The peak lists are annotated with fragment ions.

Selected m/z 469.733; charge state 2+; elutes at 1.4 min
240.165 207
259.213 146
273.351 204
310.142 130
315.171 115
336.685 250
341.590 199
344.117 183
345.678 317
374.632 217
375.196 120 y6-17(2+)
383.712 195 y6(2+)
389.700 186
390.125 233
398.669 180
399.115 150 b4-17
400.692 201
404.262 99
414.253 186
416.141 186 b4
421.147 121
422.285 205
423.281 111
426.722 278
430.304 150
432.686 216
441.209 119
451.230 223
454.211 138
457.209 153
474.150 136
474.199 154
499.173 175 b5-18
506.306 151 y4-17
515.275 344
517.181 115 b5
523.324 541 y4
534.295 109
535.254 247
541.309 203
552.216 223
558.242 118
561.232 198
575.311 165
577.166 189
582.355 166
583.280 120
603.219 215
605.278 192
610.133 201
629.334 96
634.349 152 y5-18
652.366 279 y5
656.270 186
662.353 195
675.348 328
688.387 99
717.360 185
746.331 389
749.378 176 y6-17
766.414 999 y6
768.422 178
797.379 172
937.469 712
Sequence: GDNETFKK 99%
Molecular formula: C40H63N11O15 | Explained intensity: 24% | Backbone bonds with an ion: 4 of 7 | Species: Flavobacterium johnsoniae | Precursor neutral mass: 937.451 Da

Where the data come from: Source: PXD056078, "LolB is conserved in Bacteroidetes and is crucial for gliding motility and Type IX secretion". The material is from Flavobacterium johnsoniae. Membranes pelleted by ultracentrifugation, inner membrane solubilized with N-lauroylsarcosine; FASP trypsin digestion; nanoElute2 60 min gradient, C18 25 cm column; timsTOF Pro PASEF; PEAKS label-free quantification. Protease: trypsin. Mass spectrometer used: timsTOF Pro.